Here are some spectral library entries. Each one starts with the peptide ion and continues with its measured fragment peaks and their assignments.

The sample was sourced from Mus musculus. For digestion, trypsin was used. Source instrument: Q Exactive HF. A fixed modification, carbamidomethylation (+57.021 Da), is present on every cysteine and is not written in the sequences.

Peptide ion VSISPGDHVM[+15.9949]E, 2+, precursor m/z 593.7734
101.071 18
102.055 16 (imm E)
110.072 50 (imm H)
120.081 25
129.102 35
130.051 16 (y1-H2O)
130.087 15
133.043 14
136.076 39
141.103 12
147.113 19
148.060 26 (y1)
159.113 45 (a2)
169.097 21 (b2-H2O)
169.134 12
171.076 14
173.129 63
175.119 35
178.053 30
183.113 12
183.149 29
185.092 12
187.108 54 (b2)
199.054 12
199.072 12
201.123 48
210.026 14
211.145 12
237.136 25
262.086 17
270.108 12 (int(PGD))
270.145 12 (int(SIS-H2O))
272.171 11
282.181 35 (b3-H2O)
285.010 21
288.156 21 (int(SIS))
295.096 13 (y2)
303.177 19
310.115 12 (int(GDH))
313.185 15
327.136 11
355.070 15
371.240 11
379.171 28
407.168 72 (int(PGDH))
409.180 14 (int(GDHV))
476.187 17
478.242 39
494.199 15
506.236 82 (int(PGDHV))
531.225 18 (y4)
565.271 22
575.258 13
589.271 19
626.364 39
676.308 12
690.368 20
703.271 14 (y6)
736.326 77 (y7-CH4SO)
800.323 100 (y7)
823.357 35 (y8-CH4SO)
836.499 65
887.352 34 (y8)
900.493 13
P(correct): 99%